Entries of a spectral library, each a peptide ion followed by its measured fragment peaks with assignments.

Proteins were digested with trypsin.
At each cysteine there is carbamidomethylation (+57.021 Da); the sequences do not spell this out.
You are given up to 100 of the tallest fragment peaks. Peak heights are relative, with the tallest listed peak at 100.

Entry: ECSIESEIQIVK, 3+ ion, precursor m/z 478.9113
(84.083) 25 [imm. K-NH3]; (86.100) 67; (86.106) 67; (102.061) 73; (120.087) 33
(129.073) 62; (129.108) 33; (130.056) 29; (130.094) 33; (136.081) 25
(147.119) 62; (173.133) 86; (181.069) 54; (189.092) 29; (196.151) 54
(197.139) 54; (199.076) 45; (214.163) 34; (217.083) 46; (225.130) 33
(242.146) 29; (242.161) 100; (244.079) 33; (246.181) 46 [y2]; (250.091) 93
(267.123) 30; (268.092) 45; (268.113) 33; (272.070) 84 [b2-H2O]; (286.104) 45
(290.081) 37 [b2]; (310.112) 20; (328.120) 25; (330.165) 34 [SIE internal]; (335.188) 22
(341.093) 38; (353.184) 41 [EIQ-H2O internal]; (355.235) 33 [IQI internal]; (359.097) 67 [b3-H2O]; (359.119) 33
(359.267) 58 [y3]; (371.196) 25 [EIQ internal]; (377.117) 39 [b3]; (426.182) 45; (440.214) 20
(444.191) 25; (454.177) 37; (458.220) 29 [SEIQ internal]; (470.290) 34 [y4-NH3]; (472.190) 33 [b4-H2O]
(487.325) 62 [y4]; (488.133) 16; (490.197) 17 [b4]; (537.292) 12; (600.401) 54 [y5]
(600.427) 20; (711.437) 12 [y6-H2O]; (714.379) 8; (729.433) 29; (729.480) 20
(780.479) 8; (799.425) 9; (816.450) 29; (816.486) 20 [y7]; (817.323) 8
(835.284) 8; (909.538) 12; (927.501) 17 [y8-H2O]
Confidence in the match: very strong

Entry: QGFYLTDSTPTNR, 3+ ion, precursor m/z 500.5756
(84.086) 34; (86.104) 100; (110.076) 25; (129.106) 29; (130.098) 24
(136.081) 62; (175.124) 42 [y1]; (187.149) 40; (195.116) 30; (199.114) 30
(199.180) 29; (204.136) 33; (225.135) 28; (252.113) 24; (262.148) 24
(284.172) 20; (289.168) 24 [y2]; (313.157) 20 [PTN internal]; (333.163) 48 [b3]; (340.177) 21
(368.171) 20; (372.170) 24; (390.207) 38 [y3]; (450.214) 24; (469.251) 19 [y4-H2O]
(478.211) 19 [b4-H2O]; (487.265) 87 [y4]; (487.294) 33; (496.219) 14 [b4]; (508.216) 15
(591.288) 19 [b5-H2O]; (639.323) 33; (675.339) 28 [y6]; (679.378) 19; (681.284) 15
(710.383) 19; (728.390) 19; (754.338) 19; (790.364) 19 [y7]; (884.438) 17
(885.402) 9; (895.339) 9; (896.418) 10; (901.408) 10; (906.442) 15
(941.575) 10; (1025.431) 14; (1043.496) 15
Confidence in the match: very strong

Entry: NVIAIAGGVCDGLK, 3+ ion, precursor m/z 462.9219
(84.088) 42; (86.102) 100; (110.078) 36; (120.089) 24; (129.110) 33
(130.093) 30; (136.082) 39; (141.109) 18; (143.121) 18; (147.118) 30 [y1]
(157.140) 45; (173.130) 24; (185.129) 18; (186.126) 88 [a2]; (207.121) 54
(214.126) 45 [b2]; (215.134) 15 [b2 13C]; (228.142) 16; (235.105) 22; (242.087) 15
(265.156) 22; (276.071) 27; (285.158) 13 [AGGV internal]; (287.134) 22; (293.158) 16
(294.183) 18; (309.196) 12 [b3-H2O]; (317.224) 61 [y3]; (327.203) 42 [b3]; (327.236) 19
(333.078) 39; (333.096) 48; (336.198) 15; (346.174) 12 [y6 2+]; (353.218) 19
(398.235) 30 [b4]; (398.261) 18; (400.171) 12; (418.169) 12; (432.261) 15 [y4]
(446.180) 16; (459.177) 12; (494.229) 10; (508.296) 9; (511.329) 16 [b5]
(528.203) 9; (546.201) 9; (578.309) 13 [y12-H2O 2+]; (583.316) 9; (592.275) 54 [y5]
(593.295) 15; (683.350) 9; (691.355) 10 [y6]; (713.354) 6; (748.356) 21 [y7]
(805.382) 39 [y8]; (876.394) 19 [y9]; (876.485) 6; (989.501) 9 [y10]; (997.465) 9
Confidence in the match: very strong

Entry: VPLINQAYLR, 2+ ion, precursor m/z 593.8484
(84.051) 4; (86.104) 18; (98.068) 3; (110.078) 10; (116.075) 3
(120.092) 3; (132.084) 3; (136.083) 6; (157.110) 3 [y1-H2O]; (158.096) 3 [y1-NH3]
(169.136) 12 [a2]; (169.149) 3; (175.124) 17 [y1]; (183.154) 49; (197.132) 16 [b2]
(197.145) 8; (199.185) 7; (200.109) 5; (207.119) 3; (209.065) 3
(211.150) 41; (221.131) 3; (226.085) 5; (227.179) 5 [LI internal]; (228.139) 5
(228.176) 3; (235.119) 3; (243.113) 26; (249.164) 4; (249.178) 3
(251.111) 3; (271.181) 10 [y2-NH3]; (277.161) 5; (279.108) 3; (280.099) 4
(280.170) 4; (288.201) 5 [y2]; (288.217) 4; (292.210) 5 [b3-H2O]; (297.121) 12
(310.217) 8 [b3]; (314.138) 9; (314.152) 15; (314.183) 3; (324.241) 7
(325.109) 3; (348.207) 3; (356.196) 5 [INQ internal]; (358.246) 3; (363.170) 5 [QAY internal]
(410.204) 4; (427.247) 5; (434.248) 4 [y3-NH3]; (437.201) 3; (438.274) 4 [PLIN internal]
(451.255) 5; (451.272) 9 [y3]; (460.192) 4; (477.201) 5 [NQAY internal]; (477.226) 4
(505.288) 4 [y4-NH3]; (522.285) 11; (522.307) 8 [y4]; (522.326) 7; (532.307) 3
(540.318) 3; (544.308) 4 [y9 2+]; (544.335) 3; (545.281) 3; (566.322) 3 [PLINQ internal]
(573.277) 3; (590.295) 3; (632.350) 3; (633.344) 6 [y5-NH3]; (650.347) 10 [y5]
(650.378) 7; (650.401) 4; (729.362) 7; (747.345) 7; (747.374) 11 [y6-NH3]
(763.403) 3; (764.363) 18; (764.397) 74 [y6]; (764.433) 14; (764.447) 7
(775.353) 6; (785.459) 3; (860.445) 6 [y7-NH3]; (877.483) 100 [y7]; (877.556) 5
(888.452) 5; (990.498) 3; (990.533) 26; (990.568) 48 [y8]; (990.629) 9
(1070.572) 4 [y9-NH3]; (1087.571) 8; (1087.606) 10; (1087.626) 6 [y9]; (1087.653) 4
Confidence in the match: very strong